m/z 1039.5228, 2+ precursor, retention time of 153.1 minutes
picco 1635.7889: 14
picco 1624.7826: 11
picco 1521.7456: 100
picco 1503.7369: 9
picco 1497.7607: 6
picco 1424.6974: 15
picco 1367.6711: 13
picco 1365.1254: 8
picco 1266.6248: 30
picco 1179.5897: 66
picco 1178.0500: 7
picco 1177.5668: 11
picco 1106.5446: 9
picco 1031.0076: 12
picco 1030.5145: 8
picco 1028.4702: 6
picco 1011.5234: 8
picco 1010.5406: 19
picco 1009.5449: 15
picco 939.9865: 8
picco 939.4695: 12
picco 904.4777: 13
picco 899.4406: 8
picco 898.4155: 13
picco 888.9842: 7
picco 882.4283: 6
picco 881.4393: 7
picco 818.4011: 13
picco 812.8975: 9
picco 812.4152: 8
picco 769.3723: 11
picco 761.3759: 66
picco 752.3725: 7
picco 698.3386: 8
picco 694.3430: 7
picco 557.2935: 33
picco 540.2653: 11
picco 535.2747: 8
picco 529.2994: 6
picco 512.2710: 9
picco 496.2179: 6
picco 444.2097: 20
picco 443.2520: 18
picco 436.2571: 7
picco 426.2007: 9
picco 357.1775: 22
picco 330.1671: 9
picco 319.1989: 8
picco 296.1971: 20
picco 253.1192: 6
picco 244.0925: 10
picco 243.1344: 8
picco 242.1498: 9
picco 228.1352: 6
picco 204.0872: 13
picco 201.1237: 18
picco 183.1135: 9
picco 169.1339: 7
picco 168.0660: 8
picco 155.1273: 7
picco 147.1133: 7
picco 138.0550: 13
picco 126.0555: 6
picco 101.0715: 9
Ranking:
1) ISLENPGTSPALEAYSETAK (very strong)
Mods: none
Calculated mass: 2077.0215 Da
Error: +4.6 ppm
Protein match: Integrin alpha-2 (ITGA2, P17301)
Species: Homo sapiens
Residues the ladder does not order: I1-S2, L3-E4, P10-L12, S16-E17, T18-A19
Peak identities: y1 147.11 | b2-H2O 183.11 | b2 201.12 | internal-LE 243.13 | internal-EN 244.09 | b3-H2O 296.20 | y3 319.20 | internal-SLE 330.17 | internal-LEN 357.18 | b4 443.25 | internal-SLEN 444.21 | a5 529.30 | y5 535.27 | b5-NH3 540.27 | b5 557.29 | b7-NH3 694.34 | y6 698.34 | y15-H2O++ 752.37 | y15++ 761.38 | y7 769.37 | b8 812.42 | y16++ 818.40 | b9-H2O 881.44 | b9-NH3 882.43 | y8 898.42 | b9 899.44 | y18++ 939.47 | parent-H2O++ 1030.51 | parent-NH3++ 1031.01 | y11 1179.59 | y12 1266.62 | y13 1367.67 | y14 1424.70 | y15-H2O 1503.74 | y15 1521.75 | y16 1635.79

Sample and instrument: This one is from Homo sapiens. Conditions of this sample: material: cells; strain: 143B.TK- and its rho0 derivative (mixed); method: SILAC labelling, Q Exactive; silac mix: rho0 cells versus parental 143B.TK- cells. Ion dissociation was performed by HCD.